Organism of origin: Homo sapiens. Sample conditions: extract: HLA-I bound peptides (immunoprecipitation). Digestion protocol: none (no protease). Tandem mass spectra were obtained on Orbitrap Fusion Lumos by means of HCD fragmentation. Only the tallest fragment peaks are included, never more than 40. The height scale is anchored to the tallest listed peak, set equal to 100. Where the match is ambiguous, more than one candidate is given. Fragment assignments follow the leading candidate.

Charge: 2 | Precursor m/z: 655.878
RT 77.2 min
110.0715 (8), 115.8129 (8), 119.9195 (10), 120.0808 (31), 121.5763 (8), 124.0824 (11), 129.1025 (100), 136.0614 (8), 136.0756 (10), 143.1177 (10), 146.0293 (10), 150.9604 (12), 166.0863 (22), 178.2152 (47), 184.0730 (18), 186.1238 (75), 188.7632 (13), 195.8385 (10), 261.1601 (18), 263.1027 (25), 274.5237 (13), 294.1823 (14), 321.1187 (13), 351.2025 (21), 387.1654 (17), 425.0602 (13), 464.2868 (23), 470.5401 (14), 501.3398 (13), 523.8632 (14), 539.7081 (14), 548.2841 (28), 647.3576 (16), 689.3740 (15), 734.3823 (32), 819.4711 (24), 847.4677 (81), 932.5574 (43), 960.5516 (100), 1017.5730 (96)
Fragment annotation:
166.0863  y1
294.1823  y2
351.2025  y3
464.2868  y4
548.2841  b4
647.3576  b5
734.3823  b6
847.4677  b7
960.5516  b8
1017.5730  b9
819.4711  a7
932.5574  a8
186.1238  int. GK
120.0808  immonium F
136.0756  immonium Y
ID: RYLDVSILGKF (confidence 0.99)
Modified residues: none
Elemental formula: C62H99N15O16
Matched intensity: 58%
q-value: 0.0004
Protein match: N(6)-adenosine-methyltransferase catalytic subunit METTL3 (METTL3, Q86U44)
Neutral mass: 1309.741 Da
Order taken from the database: R1-D4